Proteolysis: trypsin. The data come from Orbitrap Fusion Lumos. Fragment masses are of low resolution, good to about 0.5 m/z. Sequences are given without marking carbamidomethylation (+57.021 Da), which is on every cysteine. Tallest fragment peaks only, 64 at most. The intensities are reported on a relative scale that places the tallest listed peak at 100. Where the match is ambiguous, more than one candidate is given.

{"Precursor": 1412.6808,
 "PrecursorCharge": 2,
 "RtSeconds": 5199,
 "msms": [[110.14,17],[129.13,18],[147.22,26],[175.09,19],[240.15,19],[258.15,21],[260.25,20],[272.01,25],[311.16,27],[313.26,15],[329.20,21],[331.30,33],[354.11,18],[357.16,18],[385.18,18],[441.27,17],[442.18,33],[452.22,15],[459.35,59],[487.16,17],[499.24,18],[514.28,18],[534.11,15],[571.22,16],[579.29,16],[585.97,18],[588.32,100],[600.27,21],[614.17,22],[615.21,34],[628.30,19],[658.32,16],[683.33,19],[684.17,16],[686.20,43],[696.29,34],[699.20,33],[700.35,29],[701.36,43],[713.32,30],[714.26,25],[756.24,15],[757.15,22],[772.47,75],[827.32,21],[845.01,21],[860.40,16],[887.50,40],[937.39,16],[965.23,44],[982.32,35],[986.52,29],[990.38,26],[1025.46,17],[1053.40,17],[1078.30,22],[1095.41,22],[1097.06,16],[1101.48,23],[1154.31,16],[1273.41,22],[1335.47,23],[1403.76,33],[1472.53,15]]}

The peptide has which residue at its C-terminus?
K, that is, lysine.

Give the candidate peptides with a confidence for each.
{"QCIDDAAAHLSAVAQGDDVDAIEQAIK": "99%"}

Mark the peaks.
147.22 [y1]; 260.25 [y2]; 331.30 [y3]; 459.35 [y4]; 588.32 [y5]; 701.36 [y6]; 772.47 [y7]; 887.50 [y8]; 986.52 [y9]; 1101.48 [y10]; 1273.41 [y12]; 1472.53 [y14]; 1097.06 [y22++]; 982.32 [b9]; 1095.41 [b10]; 129.13 [y1-H2O]; 313.26 [y3-H2O]; 441.27 [y4-H2O]; 571.22 [y5-NH3]; 683.33 [y6-H2O]; 272.01 [b2-NH3]; 385.18 [b3-NH3]; 499.24 [b4-H2O]; 614.17 [b5-H2O]; 615.21 [b5-NH3]; 686.20 [b6-NH3]; 756.24 [b7-H2O]; 757.15 [b7-NH3]; 827.32 [b8-H2O]; 965.23 [b9-NH3]; 1078.30 [b10-NH3]; 1335.47 [b13-NH3]; 1403.76 [p-H2O++]; 110.14 [imm H]

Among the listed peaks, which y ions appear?
y1, y2, y3, y4, y5, y6, y7, y8, y9, y10, y12, y14 and y22.